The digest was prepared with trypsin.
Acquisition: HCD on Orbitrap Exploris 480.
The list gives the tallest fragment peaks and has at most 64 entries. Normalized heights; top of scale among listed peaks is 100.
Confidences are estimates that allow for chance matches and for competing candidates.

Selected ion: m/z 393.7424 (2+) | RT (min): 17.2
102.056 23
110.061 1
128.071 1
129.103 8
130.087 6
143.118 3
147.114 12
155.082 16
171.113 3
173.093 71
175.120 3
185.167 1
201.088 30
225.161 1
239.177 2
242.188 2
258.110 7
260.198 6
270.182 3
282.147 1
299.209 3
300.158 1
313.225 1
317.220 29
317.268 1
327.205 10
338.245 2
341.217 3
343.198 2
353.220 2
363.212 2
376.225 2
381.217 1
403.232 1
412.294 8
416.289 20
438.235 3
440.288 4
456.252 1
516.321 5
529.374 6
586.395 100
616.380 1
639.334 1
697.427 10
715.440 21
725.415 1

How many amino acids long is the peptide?
The peptide is 8 residues long.

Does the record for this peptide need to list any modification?
None to report.

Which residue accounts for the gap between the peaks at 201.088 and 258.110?
The gap amounts to 57.022; the matching residue is glycine (G) at residue mass 57.021.

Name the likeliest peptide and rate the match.
AEGLVGLK
How sure: confident
Other contenders: none close

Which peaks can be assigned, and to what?
- 102.056: E immonium
- 129.103: y1-18
- 130.087: y1-17
- 143.118: int GL-28
- 147.114: y1
- 171.113: int GL
- 173.093: a2
- 201.088: b2
- 242.188: y2-18
- 258.110: b3
- 260.198: y2
- 270.182: int GLV
- 282.147: int EGL-18
- 299.209: y3-18
- 300.158: int EGL
- 317.220: y3
- 327.205: int GLVG
- 416.289: y4
- 529.374: y5
- 586.395: y6
- 697.427: y7-18
- 715.440: y7

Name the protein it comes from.
ATP phosphoribosyltransferase (hisG, A0A4P6HH31, Solidesulfovibrio carbinolicus), residues 219 to 226.